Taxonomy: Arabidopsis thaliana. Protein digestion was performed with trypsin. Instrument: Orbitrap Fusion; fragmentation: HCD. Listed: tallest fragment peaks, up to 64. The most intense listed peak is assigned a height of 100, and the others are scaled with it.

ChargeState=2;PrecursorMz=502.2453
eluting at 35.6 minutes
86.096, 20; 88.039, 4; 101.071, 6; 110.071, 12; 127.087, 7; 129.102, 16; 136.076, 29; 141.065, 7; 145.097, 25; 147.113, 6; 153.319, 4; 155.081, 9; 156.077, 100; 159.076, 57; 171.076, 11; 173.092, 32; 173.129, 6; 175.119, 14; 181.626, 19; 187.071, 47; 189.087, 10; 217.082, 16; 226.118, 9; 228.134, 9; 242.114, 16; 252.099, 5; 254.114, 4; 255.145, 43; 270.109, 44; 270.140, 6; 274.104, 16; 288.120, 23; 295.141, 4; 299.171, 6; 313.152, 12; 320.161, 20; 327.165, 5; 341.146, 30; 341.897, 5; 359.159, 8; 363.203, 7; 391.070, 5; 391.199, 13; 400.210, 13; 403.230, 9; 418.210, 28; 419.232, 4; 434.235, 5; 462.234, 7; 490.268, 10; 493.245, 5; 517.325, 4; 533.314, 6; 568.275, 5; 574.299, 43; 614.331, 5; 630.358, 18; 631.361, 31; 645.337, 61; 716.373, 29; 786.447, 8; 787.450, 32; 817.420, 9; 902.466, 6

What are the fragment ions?
88.039 = a1, 110.071 = imm(H), 136.076 = imm(Y), 145.097 = internal AT-28, 155.081 = internal AT-18, 156.077 = y1, 159.076 = a2, 173.092 = internal AT, 187.071 = b2, 228.134 = internal AGV, 255.145 = y2, 270.109 = b3-18, 288.120 = b3, 299.171 = internal AAGV, 320.161 = internal GVY, 341.146 = b4-18, 359.159 = b4, 391.199 = internal AGVY, 400.210 = y8-18^2, 418.210 = y3, 419.232 = internal GVYV, 493.245 = prec-18^2, 568.275 = b7-18, 574.299 = y5, 645.337 = y6, 716.373 = y7, 817.420 = y8

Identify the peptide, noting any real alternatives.
DATAAGVYVH, almost certain